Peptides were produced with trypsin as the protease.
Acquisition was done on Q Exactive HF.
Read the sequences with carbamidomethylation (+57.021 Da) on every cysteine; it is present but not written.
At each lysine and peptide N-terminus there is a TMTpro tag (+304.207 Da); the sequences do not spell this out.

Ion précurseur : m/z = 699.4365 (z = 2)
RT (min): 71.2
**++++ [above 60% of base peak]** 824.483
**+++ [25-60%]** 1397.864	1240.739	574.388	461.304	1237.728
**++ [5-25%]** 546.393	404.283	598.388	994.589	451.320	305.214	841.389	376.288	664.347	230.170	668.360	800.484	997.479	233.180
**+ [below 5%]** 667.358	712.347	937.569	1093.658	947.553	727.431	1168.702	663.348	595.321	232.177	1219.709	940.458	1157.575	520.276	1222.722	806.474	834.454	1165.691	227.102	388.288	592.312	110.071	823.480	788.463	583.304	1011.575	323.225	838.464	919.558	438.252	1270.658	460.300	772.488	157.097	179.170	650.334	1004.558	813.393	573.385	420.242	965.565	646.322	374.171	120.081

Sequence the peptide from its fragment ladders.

Precursor record: m/z 699.4365 | charge 2+ | neutral mass 1396.858 Da.

Reading from the C-terminal end, the y series starts at water plus a proton (19.018):
y1 451.320: +432.302 = K(+304.21)
y2 598.388: +147.068 = F
y3 727.431: +129.043 = E
y4 824.483: +97.052 = P
y5 937.569: +113.086 = L/I
y6 994.589: +57.020 = G
From the last y ion to the intact peptide (MH+): 403.28 = V with the terminal +304.21

The b series goes from the N-terminus, and its starting value is a proton (1.007):
b1 404.283: +403.276 = V with the terminal +304.21
b2 461.304: +57.021 = G
b3 574.388: +113.084 = L/I
b5 800.484: +226.096 = possibly E + P
b6 947.553: +147.069 = F
From: last b ion; to: whole peptide (MH+ - H2O); difference: 432.30 = K(+304.21)

For the matched peptide, VGIPEFK, the calculated mass is 1396.858 Da. The steps do not tell L from I, so the letters chosen there are not shown by the ladders.

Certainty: very high, 99%
Peak identities:
120.081	Imm-F
227.102	int. PE
305.214	cleaved tag
374.171	int. PEF
376.288	a(1)
404.283	b(1)
451.320	y(1)
461.304	b(2)
546.393	a(3)
574.388	b(3)
598.388	y(2)
727.431	y(3)
772.488	a(5)
800.484	b(5)
806.474	y(4)-H2O
824.483	y(4)
919.558	y(5)-H2O
937.569	y(5)
947.553	b(6)
994.589	y(6)
1397.864	prec